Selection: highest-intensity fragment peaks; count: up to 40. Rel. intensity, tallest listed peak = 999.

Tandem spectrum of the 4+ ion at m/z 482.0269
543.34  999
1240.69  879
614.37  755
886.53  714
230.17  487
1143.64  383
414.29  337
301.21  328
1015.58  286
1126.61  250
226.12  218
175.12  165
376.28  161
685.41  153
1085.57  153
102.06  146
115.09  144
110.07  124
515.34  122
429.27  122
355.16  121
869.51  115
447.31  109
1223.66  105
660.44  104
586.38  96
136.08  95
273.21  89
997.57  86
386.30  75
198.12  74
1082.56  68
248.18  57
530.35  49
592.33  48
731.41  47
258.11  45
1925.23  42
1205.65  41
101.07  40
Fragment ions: y1 +R (175.12), y3 +QK(+229.16) (660.44), y5 +PE (886.53), y6 +E (1015.58), y7 +Q (1143.64), y8 +P (1240.69), b1 +(+229.16)-A (301.21), b2 +I (414.29), b3 +E (543.34), b4 +A (614.37), b5 +A (685.41), y5-NH3 (869.51), y6-H2O (997.57), y7-NH3 (1126.61), y8-NH3 (1223.66), a1 (273.21), a2 (386.30), a3 (515.34), a4 (586.38), int. PQ-CO (198.12), int. PQ (226.12), int. QE (258.11), int. PQE (355.16), imm(Q) (101.07), imm(E) (102.06), intact tag (230.17)
Suggested sequence: (+229.16)-AIEAAPQEPEQK(+229.16)R
Conf.: secure
Modifications: a TMT 6/10/11-plex tag on the N-terminus and a TMT 6/10/11-plex tag on K12 | Calculated mass: 1924.0784 Da | Matched intensity: 85% | Bonds covered: 10 of 12 | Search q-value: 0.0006 | Source protein: FLYWCH family member 2 (FLYWCH2, Q96CP2) | Protein positions: 90-102 | Organism: Homo sapiens

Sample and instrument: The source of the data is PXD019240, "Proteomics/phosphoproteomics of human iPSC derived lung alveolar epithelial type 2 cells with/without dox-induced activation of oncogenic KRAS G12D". The sample analysed here came from Homo sapiens. Sample conditions: strain: iPSC line with NKX2-1 GFP and SFTPC tdTomato reporters; material: iPSC-derived alveolar epithelial type 2 cells; genotype: doxycycline-inducible KRAS G12D in AAVS1; extract: whole proteome; tmt mix: doxycycline vs vehicle. The peptides result from digestion with trypsin. The experiment used Q Exactive HF-X as its mass spectrometer. These are deconvoluted peaks, so an ion of higher charge, the precursor included, can appear at its 1+ m/z.